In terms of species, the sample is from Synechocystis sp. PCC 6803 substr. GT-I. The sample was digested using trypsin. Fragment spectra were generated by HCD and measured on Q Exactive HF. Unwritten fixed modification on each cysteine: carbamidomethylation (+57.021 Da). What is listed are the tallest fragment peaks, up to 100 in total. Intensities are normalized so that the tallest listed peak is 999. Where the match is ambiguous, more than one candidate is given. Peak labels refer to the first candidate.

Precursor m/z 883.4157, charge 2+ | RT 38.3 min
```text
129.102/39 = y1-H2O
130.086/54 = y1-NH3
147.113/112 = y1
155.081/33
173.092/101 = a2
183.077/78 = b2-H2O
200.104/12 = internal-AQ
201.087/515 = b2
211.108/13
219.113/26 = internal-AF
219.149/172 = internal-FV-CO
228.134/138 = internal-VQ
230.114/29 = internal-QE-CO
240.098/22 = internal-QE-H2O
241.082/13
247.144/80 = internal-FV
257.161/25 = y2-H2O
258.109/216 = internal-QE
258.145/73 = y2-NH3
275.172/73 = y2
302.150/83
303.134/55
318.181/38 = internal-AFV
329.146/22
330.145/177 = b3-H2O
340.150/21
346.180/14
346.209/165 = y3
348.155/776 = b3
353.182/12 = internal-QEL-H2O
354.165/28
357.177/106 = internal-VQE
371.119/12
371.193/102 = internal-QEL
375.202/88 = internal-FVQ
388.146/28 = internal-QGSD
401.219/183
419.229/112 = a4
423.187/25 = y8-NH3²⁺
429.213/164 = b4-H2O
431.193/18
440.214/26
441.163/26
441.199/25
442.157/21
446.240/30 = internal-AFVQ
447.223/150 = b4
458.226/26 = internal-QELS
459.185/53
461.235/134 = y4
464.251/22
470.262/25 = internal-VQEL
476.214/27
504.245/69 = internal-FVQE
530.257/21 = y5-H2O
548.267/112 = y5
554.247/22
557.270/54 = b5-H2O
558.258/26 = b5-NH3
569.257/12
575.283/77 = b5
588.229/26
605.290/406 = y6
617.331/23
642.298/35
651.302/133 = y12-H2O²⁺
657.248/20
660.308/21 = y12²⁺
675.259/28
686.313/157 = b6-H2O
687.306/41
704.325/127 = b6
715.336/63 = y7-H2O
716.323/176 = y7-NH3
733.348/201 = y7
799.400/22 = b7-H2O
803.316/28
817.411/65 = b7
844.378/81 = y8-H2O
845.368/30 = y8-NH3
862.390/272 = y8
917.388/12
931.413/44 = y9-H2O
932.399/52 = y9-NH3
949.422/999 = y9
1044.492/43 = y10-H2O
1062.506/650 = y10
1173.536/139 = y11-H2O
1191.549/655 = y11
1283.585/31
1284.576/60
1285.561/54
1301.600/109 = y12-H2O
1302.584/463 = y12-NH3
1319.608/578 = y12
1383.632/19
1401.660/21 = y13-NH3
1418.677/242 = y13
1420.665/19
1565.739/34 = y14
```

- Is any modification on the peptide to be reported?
  None.

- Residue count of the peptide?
  The peptide is 16 residues long.

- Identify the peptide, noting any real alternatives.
  EAFVQELSEQGSDAQK (firm)